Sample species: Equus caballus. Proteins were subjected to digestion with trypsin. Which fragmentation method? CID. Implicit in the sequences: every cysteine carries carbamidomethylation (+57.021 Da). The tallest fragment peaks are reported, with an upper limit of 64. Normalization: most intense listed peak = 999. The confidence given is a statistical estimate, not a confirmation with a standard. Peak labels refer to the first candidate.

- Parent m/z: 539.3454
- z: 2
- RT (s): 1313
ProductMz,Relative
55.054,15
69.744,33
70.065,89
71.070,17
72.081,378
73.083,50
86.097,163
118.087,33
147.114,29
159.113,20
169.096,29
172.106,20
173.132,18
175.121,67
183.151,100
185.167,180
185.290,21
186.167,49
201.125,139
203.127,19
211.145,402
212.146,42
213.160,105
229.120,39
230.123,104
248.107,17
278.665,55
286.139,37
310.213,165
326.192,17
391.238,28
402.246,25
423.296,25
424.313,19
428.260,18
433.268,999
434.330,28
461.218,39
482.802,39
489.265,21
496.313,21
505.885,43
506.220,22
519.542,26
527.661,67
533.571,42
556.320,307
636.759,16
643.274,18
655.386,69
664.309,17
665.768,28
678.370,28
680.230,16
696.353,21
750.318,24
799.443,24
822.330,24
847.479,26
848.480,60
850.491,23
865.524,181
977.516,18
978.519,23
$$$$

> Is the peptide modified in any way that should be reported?
No, none to report.

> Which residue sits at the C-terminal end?
Arginine, written R.

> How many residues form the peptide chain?
Peptide length = 10 residues.

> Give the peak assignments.
433.268 [y8++] | 211.145 [internal-PI] | 72.081 [imm V] | 556.320 [y5+] | 865.524 [y8+] | 185.167 [a2+] | 310.213 [b3+] | 86.097 [imm L/I] | 213.160 [b2+] | 183.151 [internal-PI-CO] | 70.065 [imm P] | 655.386 [y6+] | 175.121 [y1+] | 278.665 [y5++] | 212.146 [internal-PI iso1] | 482.802 [y9++] | 423.296 [b4+] | 402.246 [y3+] | 71.070 [imm P iso1]

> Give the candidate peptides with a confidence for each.
  LVPIVPGINR - confident, 99%

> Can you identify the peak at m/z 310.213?
You are looking at b3+ at m/z 310.213, which corresponds to the first 3 residues (LVP), charge 1+.

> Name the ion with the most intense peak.
m/z 433.268 is labelled y8++, which refers to the last 8 residues (PIVPGINR), charge 2+.

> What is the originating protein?
Sperm microtubule inner protein 8 (SPMIP8, A0A3Q2LQI1), residues 113 to 122.